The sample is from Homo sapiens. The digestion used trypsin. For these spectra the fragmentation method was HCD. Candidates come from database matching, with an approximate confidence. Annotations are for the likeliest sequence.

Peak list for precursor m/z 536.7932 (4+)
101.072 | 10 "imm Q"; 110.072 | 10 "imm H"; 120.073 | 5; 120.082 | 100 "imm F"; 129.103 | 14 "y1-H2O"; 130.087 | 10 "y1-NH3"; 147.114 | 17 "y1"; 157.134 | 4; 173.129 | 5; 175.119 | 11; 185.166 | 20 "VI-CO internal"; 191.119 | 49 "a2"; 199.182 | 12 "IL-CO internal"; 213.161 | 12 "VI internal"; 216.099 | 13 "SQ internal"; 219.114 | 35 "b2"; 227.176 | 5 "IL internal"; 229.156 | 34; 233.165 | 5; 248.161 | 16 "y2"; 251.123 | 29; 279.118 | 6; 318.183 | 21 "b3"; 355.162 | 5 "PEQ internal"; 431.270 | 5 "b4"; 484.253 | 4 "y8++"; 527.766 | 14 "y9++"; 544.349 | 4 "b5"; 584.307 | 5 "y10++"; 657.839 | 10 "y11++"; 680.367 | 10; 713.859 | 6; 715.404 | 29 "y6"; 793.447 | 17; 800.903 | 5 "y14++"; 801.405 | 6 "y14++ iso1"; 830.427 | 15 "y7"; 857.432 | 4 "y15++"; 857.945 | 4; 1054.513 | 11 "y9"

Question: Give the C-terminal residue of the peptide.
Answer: Lysine, i.e. K.

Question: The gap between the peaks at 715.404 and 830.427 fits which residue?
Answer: Spacing 115.023 -> aspartate (D), residue mass 115.027.

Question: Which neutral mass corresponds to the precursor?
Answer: It comes to 2143.144 Da, via (m/z − 1.00728) × 4.

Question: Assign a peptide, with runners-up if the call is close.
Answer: {"AFVILASQFLSHDPEQLTK": "high"}

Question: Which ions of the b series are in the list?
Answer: b2, b3, b4 and b5.

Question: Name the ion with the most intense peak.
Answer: Peak at m/z 120.082, assigned imm F: the immonium ion of phenylalanine.

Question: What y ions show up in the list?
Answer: y1, y2, y6, y7, y8, y9, y10, y11, y14 and y15.

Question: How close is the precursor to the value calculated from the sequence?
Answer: The expected m/z is 536.7901, making the error +5.7 ppm.